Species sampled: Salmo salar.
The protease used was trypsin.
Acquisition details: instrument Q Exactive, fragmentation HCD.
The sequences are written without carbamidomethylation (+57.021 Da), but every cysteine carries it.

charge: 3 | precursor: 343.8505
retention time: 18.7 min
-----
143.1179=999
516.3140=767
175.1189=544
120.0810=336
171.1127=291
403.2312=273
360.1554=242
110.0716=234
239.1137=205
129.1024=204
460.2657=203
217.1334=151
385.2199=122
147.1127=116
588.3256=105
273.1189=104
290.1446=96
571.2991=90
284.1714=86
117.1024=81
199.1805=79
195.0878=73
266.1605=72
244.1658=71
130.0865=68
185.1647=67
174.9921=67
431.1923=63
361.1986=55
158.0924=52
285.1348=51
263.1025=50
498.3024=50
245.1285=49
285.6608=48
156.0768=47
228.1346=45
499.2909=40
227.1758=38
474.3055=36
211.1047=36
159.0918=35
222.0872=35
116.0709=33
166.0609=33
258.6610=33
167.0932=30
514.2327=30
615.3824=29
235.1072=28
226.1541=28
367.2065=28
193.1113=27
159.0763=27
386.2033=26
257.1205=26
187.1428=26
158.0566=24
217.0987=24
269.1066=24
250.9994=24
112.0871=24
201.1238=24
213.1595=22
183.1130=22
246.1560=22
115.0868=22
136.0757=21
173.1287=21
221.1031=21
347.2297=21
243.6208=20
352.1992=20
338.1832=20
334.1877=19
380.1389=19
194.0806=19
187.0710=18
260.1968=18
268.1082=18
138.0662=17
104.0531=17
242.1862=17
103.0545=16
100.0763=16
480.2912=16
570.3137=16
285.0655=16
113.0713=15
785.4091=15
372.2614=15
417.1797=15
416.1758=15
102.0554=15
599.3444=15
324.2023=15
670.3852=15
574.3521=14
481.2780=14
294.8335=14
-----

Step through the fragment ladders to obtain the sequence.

For precursor m/z 343.8505 and charge 3+: neutral mass 1028.530 Da.

Series: y; read from: C-terminus; start: water plus a proton (19.018):
y1 147.1127: +128.0949 = K
y2 284.1714: +137.0587 = H
y3 385.2199: +101.0485 = T
y4 498.3024: +113.0825 = L/I
y5 599.3444: +101.0420 = T
y6 670.3852: +71.0408 = A
y7 785.4091: +115.0239 = D
The last y ion falls 244.13 short of MH+, which corresponds to possibly F + P, or L/I + M (order not shown)

b ladder, read from the N-terminal end, beginning with a proton (1.007):
b2 245.1285: +244.1212 = possibly F + P, or L/I + M (order not shown)
b3 360.1554: +115.0269 = D
b4 431.1923: +71.0369 = A

Combined: [gap 244.1212]DATLTHK. These steps give only the mass of each gap. Any L could be I.

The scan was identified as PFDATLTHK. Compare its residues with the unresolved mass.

The gap of 244.1212 is PF, calculated 244.121.
The peptide's calculated mass is 1028.529 Da.

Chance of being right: 99%
Peak assignments: H immonium 110.0716, F immonium 120.0810, y1-H2O 129.1024, y1-NH3 130.0865, y1 147.1127, y3++ 193.1113, a2 217.1334, b2 245.1285, y2-H2O 266.1605, y2 284.1714, int. LTH-H2O 334.1877, int. LTH 352.1992, b3 360.1554, y3-H2O 367.2065, y3 385.2199, b4 431.1923, y4-H2O 480.2912, y4-NH3 481.2780, y4 498.3024, b5-H2O 514.2327, y5 599.3444, y6 670.3852, y7 785.4091